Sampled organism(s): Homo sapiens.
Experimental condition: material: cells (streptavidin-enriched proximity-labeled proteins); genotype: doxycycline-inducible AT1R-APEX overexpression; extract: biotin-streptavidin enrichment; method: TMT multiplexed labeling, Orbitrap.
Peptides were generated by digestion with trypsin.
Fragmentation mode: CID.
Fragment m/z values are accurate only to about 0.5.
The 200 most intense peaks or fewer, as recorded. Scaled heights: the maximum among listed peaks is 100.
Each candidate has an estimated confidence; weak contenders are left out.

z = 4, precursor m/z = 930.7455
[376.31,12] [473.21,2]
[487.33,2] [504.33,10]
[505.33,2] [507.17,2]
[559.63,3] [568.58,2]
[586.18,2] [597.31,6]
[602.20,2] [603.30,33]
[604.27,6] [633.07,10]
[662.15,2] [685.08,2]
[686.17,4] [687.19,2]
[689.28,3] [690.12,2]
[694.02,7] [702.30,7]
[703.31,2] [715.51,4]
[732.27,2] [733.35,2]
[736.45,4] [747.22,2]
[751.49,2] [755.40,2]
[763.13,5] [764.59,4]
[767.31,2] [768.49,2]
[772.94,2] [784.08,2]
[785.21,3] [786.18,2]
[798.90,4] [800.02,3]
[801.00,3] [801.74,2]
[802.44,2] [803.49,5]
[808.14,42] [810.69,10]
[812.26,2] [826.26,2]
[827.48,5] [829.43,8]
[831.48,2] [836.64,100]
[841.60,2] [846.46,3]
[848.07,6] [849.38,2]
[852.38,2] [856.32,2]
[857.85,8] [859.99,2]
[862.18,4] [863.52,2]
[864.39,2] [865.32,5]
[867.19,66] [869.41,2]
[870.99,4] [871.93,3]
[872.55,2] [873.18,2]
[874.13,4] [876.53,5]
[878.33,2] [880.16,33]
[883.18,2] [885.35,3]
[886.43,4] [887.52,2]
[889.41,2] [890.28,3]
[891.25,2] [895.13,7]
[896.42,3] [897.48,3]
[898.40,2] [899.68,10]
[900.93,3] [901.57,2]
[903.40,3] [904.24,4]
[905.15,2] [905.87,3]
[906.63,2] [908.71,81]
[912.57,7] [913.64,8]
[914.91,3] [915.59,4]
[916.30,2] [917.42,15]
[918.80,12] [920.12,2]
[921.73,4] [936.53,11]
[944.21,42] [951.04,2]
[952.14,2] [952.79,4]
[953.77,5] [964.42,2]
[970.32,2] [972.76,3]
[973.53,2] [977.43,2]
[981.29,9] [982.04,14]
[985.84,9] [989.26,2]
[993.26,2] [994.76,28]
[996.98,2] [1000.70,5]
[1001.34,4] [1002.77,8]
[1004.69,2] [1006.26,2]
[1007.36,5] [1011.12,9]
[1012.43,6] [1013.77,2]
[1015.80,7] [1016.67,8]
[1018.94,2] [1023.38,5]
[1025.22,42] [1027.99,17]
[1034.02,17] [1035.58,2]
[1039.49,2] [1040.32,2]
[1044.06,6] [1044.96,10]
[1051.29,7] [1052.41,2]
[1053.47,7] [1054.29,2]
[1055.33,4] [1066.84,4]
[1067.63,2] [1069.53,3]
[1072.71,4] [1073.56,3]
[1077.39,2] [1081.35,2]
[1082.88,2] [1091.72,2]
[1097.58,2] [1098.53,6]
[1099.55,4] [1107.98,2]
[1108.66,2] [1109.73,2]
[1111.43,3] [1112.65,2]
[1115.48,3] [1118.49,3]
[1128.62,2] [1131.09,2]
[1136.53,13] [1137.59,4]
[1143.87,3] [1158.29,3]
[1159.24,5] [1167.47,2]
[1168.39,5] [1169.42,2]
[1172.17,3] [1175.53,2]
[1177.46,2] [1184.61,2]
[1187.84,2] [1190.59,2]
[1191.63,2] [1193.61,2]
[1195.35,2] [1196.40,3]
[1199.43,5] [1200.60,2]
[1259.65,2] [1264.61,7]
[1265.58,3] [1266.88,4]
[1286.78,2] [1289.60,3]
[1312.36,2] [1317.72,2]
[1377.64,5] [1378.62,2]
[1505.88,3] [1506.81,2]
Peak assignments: 376.31 y1 +K(+229.16), 504.33 y2 +Q, 603.30 y3 +V, 803.49 y5 +TV, 1002.77 y7 +AQ, 808.14 y13++, 836.64 y14++ +G, 880.16 y15++ +S, 908.71 y16++ +G, 944.21 y17++ +A, 994.76 y18++ +T, 507.17 b2 +(+229.16)-NY, 736.45 b4 +TQ, 865.32 b5 +E, 936.53 b6 +A, 1136.53 b8 +SL, 1193.61 b9 +G, 1264.61 b10 +A, 633.07 b10++, 1377.64 b11 +L, 810.69 b13++ +QN, 867.19 b14++ +L, 917.42 b15++ +T, 981.29 b17++ +AG, 1025.22 b18++ +S, 899.68 y16-H2O++, 505.33 y2 13C, 604.27 y3 13C, 1137.59 b8 13C, 1265.58 b10 13C, 1378.62 b11 13C
Best candidate: (+229.16)-NYTQEASLGALQNLTAGSGPMPTSVAQTVVQK(+229.16)
Confidence: 0.99
Not ruled out: -
Mods: a TMT 6/10/11-plex tag on the N-terminus and a TMT 6/10/11-plex tag on K32 | Matched intensity: 52% | Backbone bonds with an ion: 20 of 31 | Neutral mass: 3718.953 Da | Residues the ladder does not order: N1-Y2, T3-Q4, S7-L8, Q12-N13, P20-V25, A26-Q27, T28-V29